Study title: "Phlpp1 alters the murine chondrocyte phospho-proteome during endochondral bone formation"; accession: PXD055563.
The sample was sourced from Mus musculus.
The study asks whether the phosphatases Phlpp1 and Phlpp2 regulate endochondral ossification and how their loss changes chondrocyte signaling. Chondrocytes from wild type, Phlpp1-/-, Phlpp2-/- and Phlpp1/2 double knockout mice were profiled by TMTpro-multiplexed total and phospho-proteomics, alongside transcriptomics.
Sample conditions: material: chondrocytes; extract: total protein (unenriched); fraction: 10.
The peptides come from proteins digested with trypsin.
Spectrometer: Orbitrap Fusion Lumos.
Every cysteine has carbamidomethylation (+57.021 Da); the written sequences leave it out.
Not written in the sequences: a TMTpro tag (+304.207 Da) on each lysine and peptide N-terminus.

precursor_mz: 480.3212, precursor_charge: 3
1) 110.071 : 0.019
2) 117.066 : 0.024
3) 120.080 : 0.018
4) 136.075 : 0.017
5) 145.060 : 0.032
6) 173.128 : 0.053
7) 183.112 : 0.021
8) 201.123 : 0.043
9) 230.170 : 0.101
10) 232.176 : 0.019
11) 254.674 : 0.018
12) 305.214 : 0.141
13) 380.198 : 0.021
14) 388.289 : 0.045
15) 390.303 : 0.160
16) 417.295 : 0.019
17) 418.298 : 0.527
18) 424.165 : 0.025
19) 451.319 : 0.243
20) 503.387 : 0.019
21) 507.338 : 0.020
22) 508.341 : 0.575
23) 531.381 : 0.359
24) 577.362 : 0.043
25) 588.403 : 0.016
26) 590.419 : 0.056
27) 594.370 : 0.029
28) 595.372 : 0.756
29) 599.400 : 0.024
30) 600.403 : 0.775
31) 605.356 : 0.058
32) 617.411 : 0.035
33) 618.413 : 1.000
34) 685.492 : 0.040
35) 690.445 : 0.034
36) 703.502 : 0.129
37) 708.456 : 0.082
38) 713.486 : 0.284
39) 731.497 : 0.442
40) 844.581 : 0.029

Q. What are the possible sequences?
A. IISLLSGK - 99%

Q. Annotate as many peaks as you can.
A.
ion	m/z
int. SG-CO	117.066
int. SG	145.060
int. IS-CO	173.128
int. IS-H2O	183.112
int. IS	201.123
y2 2+	254.674
cleaved tag	305.214
a1	390.303
b1	418.298
y1	451.319
a2	503.387
y2	508.341
b2	531.381
y3-H2O	577.362
a3	590.419
y3	595.372
b3-H2O	600.403
b3	618.413
y4-H2O	690.445
a4	703.502
y4	708.456
b4-H2O	713.486
b4	731.497
b5	844.581

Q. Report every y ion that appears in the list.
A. y1, y2, y3 and y4.

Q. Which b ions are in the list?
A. b1, b2, b3, b4 and b5.

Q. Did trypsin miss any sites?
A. No site was missed.